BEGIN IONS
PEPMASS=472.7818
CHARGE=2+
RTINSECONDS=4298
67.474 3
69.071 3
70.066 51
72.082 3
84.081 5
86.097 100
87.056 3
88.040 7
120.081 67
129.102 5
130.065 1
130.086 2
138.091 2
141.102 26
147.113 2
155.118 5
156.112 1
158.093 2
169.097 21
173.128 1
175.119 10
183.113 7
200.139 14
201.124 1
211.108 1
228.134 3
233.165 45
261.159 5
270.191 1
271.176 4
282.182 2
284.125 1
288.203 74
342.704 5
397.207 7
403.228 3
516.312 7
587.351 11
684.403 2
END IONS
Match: IFPAIDIR (70%) / IFPALDIR (30%)
The I/L forms fit the peaks equally well.
Fragment matches, taking the likeliest candidate: imm(P) = 70.066 | imm(L/I) = 86.097 | imm(D) = 88.040 | imm(F) = 120.081 | internal PA-CO = 141.102 | y1-NH3 = 158.093 | internal PA = 169.097 | y1 = 175.119 | a2 = 233.165 | b2 = 261.159 | y2-H2O = 270.191 | y2-NH3 = 271.176 | internal PAI = 282.182 | y2 = 288.203 | y6²⁺ = 342.704 | internal PAID = 397.207 | y3 = 403.228 | y4 = 516.312 | y5 = 587.351 | y6 = 684.403

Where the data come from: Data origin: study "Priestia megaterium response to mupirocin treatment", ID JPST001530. In terms of species, the sample is from Priestia megaterium NBRC 15308 = ATCC 14581. Protease: trypsin. Measurements were performed with Q Exactive as the instrument.